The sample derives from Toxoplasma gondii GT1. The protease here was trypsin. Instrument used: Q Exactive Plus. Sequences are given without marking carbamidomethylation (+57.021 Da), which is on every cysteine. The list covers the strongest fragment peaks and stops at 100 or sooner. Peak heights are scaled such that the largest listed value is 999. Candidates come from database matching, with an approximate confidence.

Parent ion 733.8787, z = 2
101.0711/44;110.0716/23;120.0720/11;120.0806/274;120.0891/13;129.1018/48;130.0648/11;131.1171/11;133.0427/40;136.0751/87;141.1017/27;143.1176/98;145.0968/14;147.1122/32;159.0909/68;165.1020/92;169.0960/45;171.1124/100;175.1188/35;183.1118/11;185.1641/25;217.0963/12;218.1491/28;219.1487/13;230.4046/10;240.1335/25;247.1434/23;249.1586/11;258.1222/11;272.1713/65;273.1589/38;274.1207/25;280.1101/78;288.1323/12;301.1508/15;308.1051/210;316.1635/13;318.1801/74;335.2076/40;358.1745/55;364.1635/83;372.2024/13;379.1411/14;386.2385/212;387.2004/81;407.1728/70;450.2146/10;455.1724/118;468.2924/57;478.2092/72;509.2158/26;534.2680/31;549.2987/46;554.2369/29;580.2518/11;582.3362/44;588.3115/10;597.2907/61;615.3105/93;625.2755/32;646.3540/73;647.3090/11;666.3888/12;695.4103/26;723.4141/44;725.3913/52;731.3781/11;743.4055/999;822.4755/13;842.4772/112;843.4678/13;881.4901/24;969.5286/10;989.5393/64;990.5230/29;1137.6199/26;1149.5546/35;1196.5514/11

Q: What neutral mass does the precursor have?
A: A neutral mass of 1465.743 Da follows from (m/z − 1.00728) × 2.

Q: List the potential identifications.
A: AVFCFVPPYPAAK, 99%

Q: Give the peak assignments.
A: 147.11: y1; 218.15: y2; 386.24: y4; 549.30: y5; 646.35: y6; 743.41: y7; 372.20: y7++; 842.48: y8; 989.54: y9; 171.11: b2; 318.18: b3; 478.21: b4; 625.28: b5; 129.10: y1-H2O; 143.12: a2; 450.21: a4; 141.10: PA-CO internal; 169.10: PA internal; 219.15: VF-CO internal; 240.13: PAA internal; 247.14: VF internal; 280.11: FC-CO internal; 308.11: FC internal; 358.17: PPY internal; 407.17: VFC internal; 455.17: FCF internal; 554.24: VFCF internal; 120.08: F immonium; 133.04: C(cam) immonium; 136.08: Y immonium

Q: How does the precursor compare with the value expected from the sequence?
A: m/z calculated: 733.8787. Resulting error: 0.0 ppm.

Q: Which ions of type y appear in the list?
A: y1, y2, y4, y5, y6, y7, y8 and y9.